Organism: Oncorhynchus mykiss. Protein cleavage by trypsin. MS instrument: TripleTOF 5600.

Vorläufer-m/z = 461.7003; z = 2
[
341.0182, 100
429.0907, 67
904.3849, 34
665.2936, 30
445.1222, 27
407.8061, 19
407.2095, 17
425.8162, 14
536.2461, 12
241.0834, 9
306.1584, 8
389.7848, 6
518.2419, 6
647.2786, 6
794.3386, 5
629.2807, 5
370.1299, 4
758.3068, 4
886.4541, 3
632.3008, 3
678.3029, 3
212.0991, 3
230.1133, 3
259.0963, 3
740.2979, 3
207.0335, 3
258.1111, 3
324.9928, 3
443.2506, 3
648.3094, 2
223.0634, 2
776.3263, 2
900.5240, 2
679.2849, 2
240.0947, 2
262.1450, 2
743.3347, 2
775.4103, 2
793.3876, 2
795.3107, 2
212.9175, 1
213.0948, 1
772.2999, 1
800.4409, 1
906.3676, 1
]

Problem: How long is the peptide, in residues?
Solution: 7 residues in total.

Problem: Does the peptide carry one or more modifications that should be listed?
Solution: No modifications to list.

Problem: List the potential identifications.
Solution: QEEETMR
Est. probability: 99%

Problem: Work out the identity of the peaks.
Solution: y2 (306.16), y3 (407.21), y4 (536.25), y5 (665.29), y6 (794.34), b2 (258.11), y4-H2O (518.24), y5-H2O (647.28), y6-H2O (776.33), b2-H2O (240.09), b2-NH3 (241.08), b3-NH3 (370.13), a2 (230.11)

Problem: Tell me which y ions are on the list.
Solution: y2, y3, y4, y5 and y6.